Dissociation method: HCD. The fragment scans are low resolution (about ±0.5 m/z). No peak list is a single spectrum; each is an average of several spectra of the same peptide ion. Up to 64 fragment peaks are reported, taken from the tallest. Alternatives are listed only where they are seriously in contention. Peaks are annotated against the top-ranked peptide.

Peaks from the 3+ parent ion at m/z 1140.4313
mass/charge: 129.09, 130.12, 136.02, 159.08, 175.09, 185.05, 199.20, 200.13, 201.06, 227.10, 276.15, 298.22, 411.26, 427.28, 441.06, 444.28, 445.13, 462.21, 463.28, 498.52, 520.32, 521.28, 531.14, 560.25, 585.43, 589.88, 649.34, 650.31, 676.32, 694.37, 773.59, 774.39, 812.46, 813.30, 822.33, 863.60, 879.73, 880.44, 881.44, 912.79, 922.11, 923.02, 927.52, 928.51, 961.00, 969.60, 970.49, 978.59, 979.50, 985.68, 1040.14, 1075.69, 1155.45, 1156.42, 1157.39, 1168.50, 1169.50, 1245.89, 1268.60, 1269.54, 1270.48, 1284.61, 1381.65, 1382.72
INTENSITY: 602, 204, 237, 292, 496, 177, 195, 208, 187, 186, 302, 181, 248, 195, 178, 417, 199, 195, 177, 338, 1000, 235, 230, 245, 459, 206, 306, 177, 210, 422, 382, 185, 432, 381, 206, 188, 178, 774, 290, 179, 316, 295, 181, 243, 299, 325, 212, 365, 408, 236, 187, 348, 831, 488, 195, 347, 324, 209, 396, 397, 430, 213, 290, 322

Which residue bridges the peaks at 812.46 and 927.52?
The two peaks differ by 115.06; this matches aspartate (D), residue mass 115.03.

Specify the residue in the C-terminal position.
Arginine, R.

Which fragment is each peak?
175.09 [y1 +R] | 463.28 [y3 +C(cam)K] | 520.32 [y4 +G] | 649.34 [y5 +E] | 812.46 [y6 +Y] | 927.52 [y7 +D] | 822.33 [y13++] | 1270.48 [y20++] | 200.13 [b2 +KA] | 444.28 [b4 +ED] | 531.14 [b5 +S] | 694.37 [b6 +Y] | 880.44 [b7 +W] | 441.06 [b7++] | 1155.45 [b9 +C(cam)D] | 1268.60 [b10 +I] | 1381.65 [b11 +I] | 1168.50 [y10-H3PO4] | 773.59 [y13-H3PO4++] | 427.28 [b4-NH3] | 676.32 [b6-H2O] | 879.73 [y14++ or b14-H2O++] | 136.02 [immonium Y] | 159.08 [immonium W] | 521.28 [y4 iso1] | 881.44 [b7 iso1] | 1156.42 [b9 iso1] | 1169.50 [y10-H3PO4 iso1] | 1269.54 [b10 iso1]

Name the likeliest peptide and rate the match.
KAEDSYWC(cam)DIIIS(ph)DFDDGDS(ph)DYEGC(cam)KR (prob. 99%)

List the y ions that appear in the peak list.
y1, y3, y4, y5, y6, y7, y13 and y20.

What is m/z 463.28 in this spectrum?
mz=463.28; ion=y3; description=the last 3 residues (CKR), charge 1+

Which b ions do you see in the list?
b2, b4, b5, b6, b7, b9, b10 and b11.